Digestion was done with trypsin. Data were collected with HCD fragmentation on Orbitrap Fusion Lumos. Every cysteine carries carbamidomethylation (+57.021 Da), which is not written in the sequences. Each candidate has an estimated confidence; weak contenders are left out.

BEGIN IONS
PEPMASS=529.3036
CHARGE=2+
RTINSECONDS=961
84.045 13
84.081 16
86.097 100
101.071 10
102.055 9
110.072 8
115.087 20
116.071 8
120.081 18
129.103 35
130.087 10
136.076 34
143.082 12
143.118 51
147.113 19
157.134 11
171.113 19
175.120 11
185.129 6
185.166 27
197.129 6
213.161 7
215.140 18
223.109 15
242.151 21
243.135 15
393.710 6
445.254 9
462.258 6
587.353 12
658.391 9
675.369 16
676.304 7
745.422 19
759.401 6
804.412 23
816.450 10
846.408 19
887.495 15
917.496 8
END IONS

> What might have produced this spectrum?
GIAASAGVNVAK
Probability: 0.99

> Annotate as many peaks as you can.
immonium K-NH3: 84.081
immonium L/I: 86.097
internal AA-CO: 115.087
y1-H2O: 129.103
y1-NH3: 130.087
internal AA: 143.082
a2: 143.118
y1: 147.113
internal IA-CO: 157.134
b2: 171.113
internal IA: 185.129
b3: 242.151
y6: 587.353
y7: 658.391
y8: 745.422
y10: 887.495

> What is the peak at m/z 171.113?
m/z 171.113 represents b2, namely the first 2 residues (GI), charge 1+.

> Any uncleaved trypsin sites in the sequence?
Zero missed sites.

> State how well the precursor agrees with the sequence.
Calc. m/z 529.3037, error -0.1 ppm.